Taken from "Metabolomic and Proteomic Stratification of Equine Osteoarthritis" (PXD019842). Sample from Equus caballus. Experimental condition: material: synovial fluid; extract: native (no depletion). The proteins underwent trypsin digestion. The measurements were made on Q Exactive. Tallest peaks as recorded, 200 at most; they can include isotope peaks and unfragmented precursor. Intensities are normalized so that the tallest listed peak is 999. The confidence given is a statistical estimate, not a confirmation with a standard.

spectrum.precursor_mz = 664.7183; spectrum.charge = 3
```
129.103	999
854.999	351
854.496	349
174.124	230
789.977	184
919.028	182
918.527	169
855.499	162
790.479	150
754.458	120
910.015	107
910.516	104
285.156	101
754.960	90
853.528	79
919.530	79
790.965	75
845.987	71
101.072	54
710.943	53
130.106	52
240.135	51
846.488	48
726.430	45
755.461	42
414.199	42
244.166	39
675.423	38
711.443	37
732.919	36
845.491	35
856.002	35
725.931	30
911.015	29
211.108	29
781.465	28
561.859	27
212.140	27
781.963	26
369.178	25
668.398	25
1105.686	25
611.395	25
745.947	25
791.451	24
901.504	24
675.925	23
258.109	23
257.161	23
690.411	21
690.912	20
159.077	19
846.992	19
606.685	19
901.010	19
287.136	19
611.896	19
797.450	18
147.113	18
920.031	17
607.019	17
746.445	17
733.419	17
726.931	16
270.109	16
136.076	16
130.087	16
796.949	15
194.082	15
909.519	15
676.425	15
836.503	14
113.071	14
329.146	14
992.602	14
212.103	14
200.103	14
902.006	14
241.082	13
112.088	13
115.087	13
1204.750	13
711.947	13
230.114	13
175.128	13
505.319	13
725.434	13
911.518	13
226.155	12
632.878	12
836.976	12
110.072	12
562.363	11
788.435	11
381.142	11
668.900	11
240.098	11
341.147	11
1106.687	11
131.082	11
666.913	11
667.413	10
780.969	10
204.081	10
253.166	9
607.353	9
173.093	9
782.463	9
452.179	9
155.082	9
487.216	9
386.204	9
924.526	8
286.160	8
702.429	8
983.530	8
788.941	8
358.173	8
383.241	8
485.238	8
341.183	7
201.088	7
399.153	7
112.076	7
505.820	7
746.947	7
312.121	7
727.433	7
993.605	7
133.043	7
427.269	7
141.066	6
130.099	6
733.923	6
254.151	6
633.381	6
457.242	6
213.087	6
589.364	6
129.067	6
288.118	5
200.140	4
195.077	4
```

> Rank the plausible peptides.
[+57.0215]-VQEASAQVLRPGVSLRPK
Est. probability: 85%
Lower-ranked matches: none in contention

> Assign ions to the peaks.
101.072 is imm Q; 112.088 is imm R-NH3; 129.103 is a1; 130.087 is y1-NH3; 130.106 is a1 iso1; 131.082 is internal-AS-CO; 141.066 is internal-AS-H2O; 147.113 is y1; 155.082 is internal-PG; 159.077 is internal-AS; 173.093 is internal-EA-CO; 200.103 is internal-AQ; 201.088 is internal-EA; 212.103 is internal-ASA-H2O; 226.155 is y2-H2O; 230.114 is internal-ASA; 240.098 is internal-QE-H2O; 244.166 is y2; 254.151 is internal-PGV; 257.161 is a2; 258.109 is internal-QE; 270.109 is internal-EAS-H2O; 285.156 is b2; 286.160 is b2 iso1; 287.136 is internal-SAQ; 288.118 is internal-EAS; 329.146 is internal-QEA; 341.183 is internal-PGVS; 358.173 is internal-ASAQ; 383.241 is y3-NH3; 386.204 is a3; 414.199 is b3; 427.269 is y8++; 457.242 is a4; 485.238 is b4; 505.319 is y9++; 505.820 is y9++ iso1; 561.859 is y10++; 562.363 is y10++ iso1; 611.395 is y11++; 611.896 is y11++ iso1; 666.913 is y12-NH3++; 667.413 is y12-NH3++ iso1; 675.423 is y12++; 675.925 is y12++ iso1; 676.425 is y12++ iso2; 702.429 is y13-NH3++; 710.943 is y13++; 711.443 is y13++ iso1; 711.947 is y13++ iso2; 745.947 is y14-NH3++; 746.445 is y14-NH3++ iso1; 746.947 is y14-NH3++ iso2; 754.458 is y14++; 754.960 is y14++ iso1; 755.461 is y14++ iso2; 780.969 is y15-H2O++; 781.465 is y15-NH3++; 781.963 is y15-NH3++ iso1; 782.463 is y15-NH3++ iso2; 788.435 is b15-NH3++; 788.941 is b15-NH3++ iso1; 789.977 is y15++; 790.479 is y15++ iso1; 796.949 is b15++; 797.450 is b15++ iso1; 836.503 is y8-NH3; 845.491 is y16-H2O++; 845.987 is y16-NH3++; 846.488 is y16-NH3++ iso1; 846.992 is y16-NH3++ iso2; 853.528 is y8; 854.496 is y16++; 854.999 is y16++ iso1; 855.499 is y16++ iso2; 856.002 is y16++ iso3; 909.519 is y17-H2O++; 910.015 is y17-NH3++; 910.516 is y17-NH3++ iso1; 911.015 is y17-NH3++ iso2; 911.518 is y17-NH3++ iso3; 918.527 is y17++; 919.028 is y17++ iso1; 919.530 is y17++ iso2; 920.031 is y17++ iso3; 992.602 is y9-NH3; 993.605 is y9-NH3 iso1; 1105.686 is y10-NH3; 1106.687 is y10-NH3 iso1; 1204.750 is y11-NH3

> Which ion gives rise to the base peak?
The m/z 129.103 peak is a1, meaning the first residue (V), charge 1+, minus CO.

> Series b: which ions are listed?
b2, b3, b4 and b15.

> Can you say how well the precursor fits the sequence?
The calculated m/z comes out at 664.7165, for an error of +2.7 ppm.